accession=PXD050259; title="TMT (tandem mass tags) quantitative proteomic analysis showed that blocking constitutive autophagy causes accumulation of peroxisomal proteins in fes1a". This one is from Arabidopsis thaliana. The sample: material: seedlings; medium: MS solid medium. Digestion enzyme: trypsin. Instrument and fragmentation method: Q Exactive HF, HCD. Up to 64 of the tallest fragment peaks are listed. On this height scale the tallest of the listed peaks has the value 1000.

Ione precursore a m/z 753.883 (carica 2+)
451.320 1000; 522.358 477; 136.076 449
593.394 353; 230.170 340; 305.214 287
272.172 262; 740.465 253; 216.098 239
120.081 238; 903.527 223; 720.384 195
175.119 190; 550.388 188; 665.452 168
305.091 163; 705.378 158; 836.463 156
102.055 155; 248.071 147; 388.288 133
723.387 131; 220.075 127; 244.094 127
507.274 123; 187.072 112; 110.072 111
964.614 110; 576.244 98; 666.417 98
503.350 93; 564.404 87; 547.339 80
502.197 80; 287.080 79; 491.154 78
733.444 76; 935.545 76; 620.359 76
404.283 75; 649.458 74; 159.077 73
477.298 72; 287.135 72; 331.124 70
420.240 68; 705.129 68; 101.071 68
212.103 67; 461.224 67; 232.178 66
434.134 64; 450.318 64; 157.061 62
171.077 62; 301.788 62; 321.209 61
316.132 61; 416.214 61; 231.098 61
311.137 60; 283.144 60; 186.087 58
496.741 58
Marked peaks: 451.320: y1 +K[TMTpro] | 522.358: y2 +A | 593.394: y3 +A | 740.465: y4 +F | 903.527: y5 +Y | 248.071: b2 +C[Carbamidomethyl]S | 305.091: b3 +G | 434.134: b4 +E | 491.154: b5 +G | 287.080: b3-H2O | 220.075: a2 | 244.094: internal GEG | 331.124: internal SGEG | 102.055: imm(E) | 120.081: imm(F) | 136.076: imm(Y) | 305.214: tag ion
First choice: C[Carbamidomethyl]SGEGIYFAAK[TMTpro] [very high, 99%]
Modifications: carbamidomethylation on C1 and a TMTpro tag on K11; Formula: C61[13C]7H104N14[15N]2O20S; Monoisotopic mass: 1505.7509 Da; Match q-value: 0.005; Organism: Arabidopsis thaliana; Precursor neutral mass: 1505.751 Da; Residues the ladder does not order: C1-S2